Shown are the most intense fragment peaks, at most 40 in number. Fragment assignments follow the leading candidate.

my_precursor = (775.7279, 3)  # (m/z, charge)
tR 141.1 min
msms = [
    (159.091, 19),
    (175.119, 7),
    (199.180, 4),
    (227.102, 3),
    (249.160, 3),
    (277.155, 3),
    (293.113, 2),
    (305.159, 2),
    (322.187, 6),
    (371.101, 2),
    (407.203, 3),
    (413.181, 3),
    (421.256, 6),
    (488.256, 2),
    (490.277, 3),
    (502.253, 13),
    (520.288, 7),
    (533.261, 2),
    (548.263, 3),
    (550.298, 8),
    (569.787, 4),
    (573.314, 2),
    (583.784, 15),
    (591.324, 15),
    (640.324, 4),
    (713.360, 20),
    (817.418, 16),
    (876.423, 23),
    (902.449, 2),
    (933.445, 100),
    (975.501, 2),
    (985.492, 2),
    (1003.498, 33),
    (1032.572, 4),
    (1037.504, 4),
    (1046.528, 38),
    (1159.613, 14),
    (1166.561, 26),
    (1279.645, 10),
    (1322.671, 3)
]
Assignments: 175.119 = y1 | 322.187 = y2 | 421.256 = y3 | 550.298 = y4 | 713.360 = y5 | 876.423 = y6 | 933.445 = y7 | 1046.528 = y8 | 1159.613 = y9 | 1322.671 = y10 | 407.203 = b4 | 520.288 = b5 | 591.324 = b6 | 817.418 = b8 | 1003.498 = b9 | 502.253 = b9^2 | 1166.561 = b10 | 583.784 = b10^2 | 1279.645 = b11 | 640.324 = b11^2 | 305.159 = y2-NH3 | 573.314 = b6-H2O | 985.492 = b9-H2O | 975.501 = a9 | 227.102 = int(PE) | 249.160 = int(YL-CO) | 277.155 = int(YL) | 293.113 = int(YE) | 413.181 = int(PEW) | 490.277 = int(PAHIA) | 159.091 = immonium W
Proposed peptide: TPAHIAPEWYLLGYYEVFR
Certainty: 99%
Modifications: none; Chemical formula: C114H157N25O28; Calculated monoisotopic mass: 2324.1630 Da; Precursor error: -0.5 ppm; Cleavages seen: 14 of 18; Protein: Cytochrome b (petB, O66459); Position in protein: 289-307; Protein's organism: Aquifex aeolicus

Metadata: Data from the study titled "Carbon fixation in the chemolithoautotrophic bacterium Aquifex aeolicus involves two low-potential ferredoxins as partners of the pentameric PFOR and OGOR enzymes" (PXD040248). In terms of species, the sample is from Aquifex aeolicus. Sample details: strain: VF5; material: cells; medium: SME mineral medium with thiosulfate under H2/CO2; time: late exponential phase; extract: total protein extract (5% SDS), S-Trap digestion. Enzymatic digestion was performed using trypsin. The instrument in this experiment was Q Exactive; ions were fragmented by HCD.